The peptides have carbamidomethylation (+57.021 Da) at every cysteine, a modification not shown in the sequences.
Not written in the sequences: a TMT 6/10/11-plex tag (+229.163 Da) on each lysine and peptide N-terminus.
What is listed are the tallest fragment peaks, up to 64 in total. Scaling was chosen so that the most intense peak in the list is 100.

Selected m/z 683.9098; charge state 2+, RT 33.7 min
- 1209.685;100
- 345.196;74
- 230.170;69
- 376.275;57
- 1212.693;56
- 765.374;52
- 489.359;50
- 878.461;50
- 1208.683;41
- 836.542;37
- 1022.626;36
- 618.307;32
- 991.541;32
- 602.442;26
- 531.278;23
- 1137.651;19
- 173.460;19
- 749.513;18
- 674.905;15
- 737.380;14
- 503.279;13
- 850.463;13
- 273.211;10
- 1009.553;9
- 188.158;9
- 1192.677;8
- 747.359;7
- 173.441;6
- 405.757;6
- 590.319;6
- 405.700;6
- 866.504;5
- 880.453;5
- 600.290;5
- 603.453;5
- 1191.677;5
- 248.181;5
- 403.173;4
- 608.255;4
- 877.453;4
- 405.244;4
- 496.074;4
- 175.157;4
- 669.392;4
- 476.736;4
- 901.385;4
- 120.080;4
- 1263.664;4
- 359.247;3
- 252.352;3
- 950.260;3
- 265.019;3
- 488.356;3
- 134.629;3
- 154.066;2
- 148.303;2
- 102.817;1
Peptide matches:
  DWSFILK - 99%
Chemical formula: C61[13C]8H105N11[15N]2O15
Theoretical neutral mass: 1365.8062 Da
Precursor error: -0.9 ppm
Backbone bonds with an ion: 6 of 6
Order taken from the database: none
Fragment matches: y1 = 376.275; y2 = 489.359; y3 = 602.442; y4 = 749.513; y5 = 836.542; y6 = 1022.626; b1 = 345.196; b2 = 531.278; b3 = 618.307; b4 = 765.374; b5 = 878.461; b6 = 991.541; y1-NH3 = 359.247; b4-H2O = 747.359; a2 = 503.279; a4 = 737.380; a5 = 850.463; precursor-H2O^2 = 674.905; F immonium = 120.080; cleaved tag = 230.170

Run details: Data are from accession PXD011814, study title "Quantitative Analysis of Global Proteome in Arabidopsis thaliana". The biological material was derived from Arabidopsis thaliana. Conditions of this sample: material: seedling. Digestion was done with trypsin. Instrument: Q Exactive, HCD.